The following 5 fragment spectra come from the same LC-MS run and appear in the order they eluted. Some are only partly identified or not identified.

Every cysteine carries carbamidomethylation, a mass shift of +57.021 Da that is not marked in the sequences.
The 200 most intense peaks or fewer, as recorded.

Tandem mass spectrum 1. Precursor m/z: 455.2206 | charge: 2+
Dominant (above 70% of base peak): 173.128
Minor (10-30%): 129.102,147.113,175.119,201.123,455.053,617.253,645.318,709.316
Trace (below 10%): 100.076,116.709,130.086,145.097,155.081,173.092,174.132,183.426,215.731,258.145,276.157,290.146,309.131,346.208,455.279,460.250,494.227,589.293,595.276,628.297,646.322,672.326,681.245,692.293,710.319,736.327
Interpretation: SLNTM[+15.9949]AEK
Reliability: 90%
Interpreted peaks: y1-H2O (129.102) | y1-NH3 (130.086) | y1 (147.113) | a2 (173.128) | a2 M+1 (174.132) | b2 (201.123) | y2-H2O (258.145) | y2 (276.157) | y4 (494.227) | y5 (595.276) | b6-NH3 (617.253) | y6-CH4SO (645.318) | y6-CH4SO M+1 (646.322) | y6-NH3 (692.293) | y6 (709.316) | y6 M+1 (710.319)

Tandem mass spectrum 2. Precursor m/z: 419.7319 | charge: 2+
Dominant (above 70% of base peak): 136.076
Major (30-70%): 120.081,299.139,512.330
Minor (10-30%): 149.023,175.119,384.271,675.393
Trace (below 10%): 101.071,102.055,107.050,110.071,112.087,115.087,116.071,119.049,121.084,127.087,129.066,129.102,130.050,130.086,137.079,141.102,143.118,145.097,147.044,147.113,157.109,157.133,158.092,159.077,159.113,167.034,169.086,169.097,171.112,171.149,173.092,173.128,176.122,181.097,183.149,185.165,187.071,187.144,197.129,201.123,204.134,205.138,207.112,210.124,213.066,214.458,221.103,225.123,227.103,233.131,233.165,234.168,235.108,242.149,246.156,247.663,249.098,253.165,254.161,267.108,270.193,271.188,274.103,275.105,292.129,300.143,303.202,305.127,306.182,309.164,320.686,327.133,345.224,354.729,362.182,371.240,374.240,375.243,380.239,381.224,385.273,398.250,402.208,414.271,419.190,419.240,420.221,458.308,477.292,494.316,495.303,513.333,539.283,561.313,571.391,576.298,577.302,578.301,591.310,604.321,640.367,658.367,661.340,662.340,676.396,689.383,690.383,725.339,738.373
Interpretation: not identified

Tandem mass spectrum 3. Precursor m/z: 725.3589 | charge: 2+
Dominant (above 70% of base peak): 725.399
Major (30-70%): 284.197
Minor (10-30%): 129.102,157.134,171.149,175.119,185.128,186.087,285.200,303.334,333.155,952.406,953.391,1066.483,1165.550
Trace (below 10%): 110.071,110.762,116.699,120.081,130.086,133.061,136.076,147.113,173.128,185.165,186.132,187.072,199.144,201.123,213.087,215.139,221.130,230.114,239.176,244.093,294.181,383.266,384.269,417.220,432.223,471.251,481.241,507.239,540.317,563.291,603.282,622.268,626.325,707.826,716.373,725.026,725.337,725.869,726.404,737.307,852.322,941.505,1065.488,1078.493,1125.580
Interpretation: unidentified

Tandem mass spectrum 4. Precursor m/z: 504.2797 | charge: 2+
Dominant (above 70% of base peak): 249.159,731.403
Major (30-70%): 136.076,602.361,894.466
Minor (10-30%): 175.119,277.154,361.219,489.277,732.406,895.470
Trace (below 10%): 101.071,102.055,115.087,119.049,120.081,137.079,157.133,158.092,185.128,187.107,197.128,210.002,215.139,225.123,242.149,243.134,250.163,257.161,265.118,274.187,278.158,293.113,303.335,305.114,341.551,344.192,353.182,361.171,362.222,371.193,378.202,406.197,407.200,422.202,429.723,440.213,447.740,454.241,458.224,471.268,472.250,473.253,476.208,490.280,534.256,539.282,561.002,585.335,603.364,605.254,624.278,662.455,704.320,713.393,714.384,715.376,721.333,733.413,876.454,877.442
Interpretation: IYELQSVR
Reliability: 90%
Interpreted peaks: Imm-Q (101.071) | Imm-E (102.055) | Imm-Y (136.076) | Imm-Y M+1 (137.079) | y1-NH3 (158.092) | y1 (175.119) | internal SV (187.107) | internal EL-CO (215.139) | internal EL-H2O (225.123) | internal LQ (242.149) | internal EL (243.134) | a2 (249.159) | a2 M+1 (250.163) | y2-NH3 (257.161) | internal YE-CO (265.118) | y2 (274.187) | b2 (277.154) | b2 M+1 (278.158) | internal YE (293.113) | y3-NH3 (344.192) | internal ELQ-H2O (353.182) | y3 (361.219) | y3 M+1 (362.222) | internal ELQ (371.193) | a3 (378.202) | b3 (406.197) | b3 M+1 (407.200) | y7²⁺ (447.740) | internal ELQS (458.224) | y4-H2O (471.268) | y4-NH3 (472.250) | y4-NH3 M+1 (473.253) | y4 (489.277) | y4 M+1 (490.280) | internal YELQ (534.256) | y5-NH3 (585.335) | y5 (602.361) | y5 M+1 (603.364) | y6-H2O (713.393) | y6 (731.403) | y6 M+1 (732.406) | y6 M+2 (733.413) | y7-H2O (876.454) | y7-NH3 (877.442) | y7 (894.466) | y7 M+1 (895.470)

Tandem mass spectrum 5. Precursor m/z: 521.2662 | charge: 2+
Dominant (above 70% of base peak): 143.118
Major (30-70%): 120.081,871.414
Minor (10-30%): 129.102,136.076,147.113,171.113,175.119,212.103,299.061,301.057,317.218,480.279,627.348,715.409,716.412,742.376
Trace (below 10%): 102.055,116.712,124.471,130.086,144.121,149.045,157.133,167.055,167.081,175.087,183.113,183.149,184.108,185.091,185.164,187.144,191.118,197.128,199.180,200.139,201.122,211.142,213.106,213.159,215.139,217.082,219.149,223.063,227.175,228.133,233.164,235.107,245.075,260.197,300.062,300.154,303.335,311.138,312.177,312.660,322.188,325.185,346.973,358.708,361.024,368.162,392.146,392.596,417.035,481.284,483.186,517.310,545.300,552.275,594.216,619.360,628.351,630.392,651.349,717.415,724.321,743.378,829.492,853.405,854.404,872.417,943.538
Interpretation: GLEDFYGLK
Reliability: 99%
Interpreted peaks: Imm-E (102.055) | Imm-F (120.081) | y1-H2O (129.102) | y1-NH3 (130.086) | Imm-Y (136.076) | a2 (143.118) | a2 M+1 (144.121) | y1 (147.113) | b2 (171.113) | internal ED-CO (217.082) | internal ED (245.075) | y2 (260.197) | b3 (300.154) | internal FY (311.138) | y3 (317.218) | internal FYG (368.162) | internal EDF (392.146) | y4 (480.279) | y4 M+1 (481.284) | internal DFYG (483.186) | y5 (627.348) | y5 M+1 (628.351) | y6 (742.376) | y6 M+1 (743.378) | y7-H2O (853.405) | y7-H2O M+1 (854.404) | y7 (871.414) | y7 M+1 (872.417)

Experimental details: Protein digestion was performed with trypsin. These spectra were measured on Q Exactive HF.